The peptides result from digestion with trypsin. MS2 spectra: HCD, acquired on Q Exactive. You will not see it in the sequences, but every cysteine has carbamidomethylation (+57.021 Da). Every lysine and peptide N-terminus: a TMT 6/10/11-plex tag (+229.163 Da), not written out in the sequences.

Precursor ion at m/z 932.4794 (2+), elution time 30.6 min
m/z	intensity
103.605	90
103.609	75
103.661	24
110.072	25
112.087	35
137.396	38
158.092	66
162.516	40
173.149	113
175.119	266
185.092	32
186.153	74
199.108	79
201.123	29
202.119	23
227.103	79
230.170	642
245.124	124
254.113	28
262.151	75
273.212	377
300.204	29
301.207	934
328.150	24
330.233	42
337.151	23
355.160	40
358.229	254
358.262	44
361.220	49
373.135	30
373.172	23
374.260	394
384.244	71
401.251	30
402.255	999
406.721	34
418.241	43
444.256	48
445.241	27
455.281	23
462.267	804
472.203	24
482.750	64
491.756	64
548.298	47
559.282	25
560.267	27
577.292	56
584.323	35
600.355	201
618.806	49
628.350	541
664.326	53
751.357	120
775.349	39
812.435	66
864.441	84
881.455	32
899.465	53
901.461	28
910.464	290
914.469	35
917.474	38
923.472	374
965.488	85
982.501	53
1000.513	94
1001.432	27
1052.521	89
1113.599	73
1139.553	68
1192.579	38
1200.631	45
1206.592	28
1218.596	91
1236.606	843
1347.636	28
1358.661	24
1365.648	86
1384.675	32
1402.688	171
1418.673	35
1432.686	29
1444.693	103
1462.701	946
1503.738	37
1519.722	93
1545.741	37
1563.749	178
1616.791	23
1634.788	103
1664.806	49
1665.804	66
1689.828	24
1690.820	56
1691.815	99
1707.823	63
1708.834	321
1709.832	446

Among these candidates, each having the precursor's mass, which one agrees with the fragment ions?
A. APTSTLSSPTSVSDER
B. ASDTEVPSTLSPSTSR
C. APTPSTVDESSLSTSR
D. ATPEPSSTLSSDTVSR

D
The b and y ion matches total 5 for A, 5 for B, 6 for C and 27 for D.

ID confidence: 99%
Matched peaks: 402.255 [b2], 1462.701 [y14], 301.207 [b1], 1236.606 [y12], 462.267 [y4], 230.170 [tag ion], 628.350 [b4], 374.260 [a2], 273.212 [a1], 923.472 [prec-H2O++], 175.119 [y1], 600.355 [a4], 1563.749 [y15], 1402.688 [b12], 245.124 [y2-NH3], 751.357 [y7], 1444.693 [y14-H2O], 1000.513 [b8], 1218.596 [y12-H2O], 1052.521 [y10], 1365.648 [y13], 965.488 [y9], 864.441 [y8], 199.108 [internal TP], 227.103 [internal PE], 262.151 [y2], 1113.599 [b9], 384.244 [b2-H2O], 1139.553 [y11], 158.092 [y1-NH3], 812.435 [b6], 577.292 [y5], 982.501 [b8-H2O], 664.326 [y6], 899.465 [b7], 618.806 [y12++], 361.220 [y3], 444.256 [y4-H2O], 1200.631 [b10], 1503.738 [b13], 1545.741 [y15-H2O], 112.087 [imm(R-NH3)], 1384.675 [b12-H2O], 185.092 [internal PS], 881.455 [b7-H2O], 201.123 [internal LS], 1347.636 [y13-H2O], 445.241 [y4-NH3], 560.267 [y5-NH3], 559.282 [y5-H2O], 328.150 [internal TPE], 1689.828 [b15], 373.172 [internal PSST]